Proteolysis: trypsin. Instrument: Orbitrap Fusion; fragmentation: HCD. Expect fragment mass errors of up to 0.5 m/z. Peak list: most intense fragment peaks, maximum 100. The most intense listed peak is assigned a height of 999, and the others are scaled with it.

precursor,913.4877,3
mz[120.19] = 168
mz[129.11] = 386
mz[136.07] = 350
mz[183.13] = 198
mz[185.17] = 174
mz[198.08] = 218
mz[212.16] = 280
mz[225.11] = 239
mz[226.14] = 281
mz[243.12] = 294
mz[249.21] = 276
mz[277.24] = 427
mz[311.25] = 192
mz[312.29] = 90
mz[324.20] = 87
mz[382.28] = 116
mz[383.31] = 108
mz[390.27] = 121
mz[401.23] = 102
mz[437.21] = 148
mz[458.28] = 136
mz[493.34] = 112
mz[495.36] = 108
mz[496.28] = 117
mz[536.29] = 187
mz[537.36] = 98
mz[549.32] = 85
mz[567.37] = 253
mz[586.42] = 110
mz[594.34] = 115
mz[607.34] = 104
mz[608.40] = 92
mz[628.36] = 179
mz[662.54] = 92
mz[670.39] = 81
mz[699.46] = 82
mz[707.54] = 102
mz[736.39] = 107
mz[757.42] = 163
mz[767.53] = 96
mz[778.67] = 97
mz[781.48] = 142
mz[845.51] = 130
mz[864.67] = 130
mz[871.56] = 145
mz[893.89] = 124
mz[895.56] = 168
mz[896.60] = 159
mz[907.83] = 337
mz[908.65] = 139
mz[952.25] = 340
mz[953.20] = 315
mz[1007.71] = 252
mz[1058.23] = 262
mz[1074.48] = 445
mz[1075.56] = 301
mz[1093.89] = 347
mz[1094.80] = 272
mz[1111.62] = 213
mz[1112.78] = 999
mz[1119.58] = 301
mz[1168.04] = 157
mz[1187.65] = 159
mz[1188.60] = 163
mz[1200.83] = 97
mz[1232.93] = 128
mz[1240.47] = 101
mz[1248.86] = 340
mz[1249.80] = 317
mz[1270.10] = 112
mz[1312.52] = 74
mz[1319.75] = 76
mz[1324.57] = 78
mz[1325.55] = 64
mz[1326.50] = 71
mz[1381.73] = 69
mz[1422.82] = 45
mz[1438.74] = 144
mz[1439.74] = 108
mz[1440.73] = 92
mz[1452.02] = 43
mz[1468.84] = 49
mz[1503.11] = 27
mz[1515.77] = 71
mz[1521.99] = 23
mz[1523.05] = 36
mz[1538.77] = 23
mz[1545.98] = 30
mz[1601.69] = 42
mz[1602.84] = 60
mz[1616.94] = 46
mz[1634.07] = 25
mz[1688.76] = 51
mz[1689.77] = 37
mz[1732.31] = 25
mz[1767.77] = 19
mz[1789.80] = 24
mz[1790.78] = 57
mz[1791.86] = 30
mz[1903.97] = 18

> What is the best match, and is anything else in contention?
{"QNPNVALVLTSYGGHIGFLEGIWPR": "99%"}

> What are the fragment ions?
  458.28 y3
  628.36 y5
  757.42 y6
  1074.48 y9
  1187.65 y10
  594.34 y10 2+
  1324.57 y11
  1381.73 y12
  1438.74 y13
  1601.69 y14
  1688.76 y15
  1789.80 y16
  895.56 y16 2+
  952.25 y17 2+
  1058.23 y19 2+
  1093.89 y20 2+
  1248.86 y23 2+
  243.12 b2
  277.24 b5 2+
  225.11 b2-H2O
  226.14 b2-NH3
  437.21 b4-NH3
  536.29 b5-NH3
  607.34 b6-NH3
  1119.58 b11-H2O
  670.39 b13-H2O 2+
  767.53 b15-H2O 2+
  907.83 p-H2O 3+
  120.19 imm. F
  136.07 imm. Y
  1075.56 y9 M+1
  1325.55 y11 M+1
  1439.74 y13 M+1
  1689.77 y15 M+1

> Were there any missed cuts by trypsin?
No missed sites.

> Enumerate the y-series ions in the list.
y3, y5, y6, y9, y10, y11, y12, y13, y14, y15, y16, y17, y19, y20 and y23.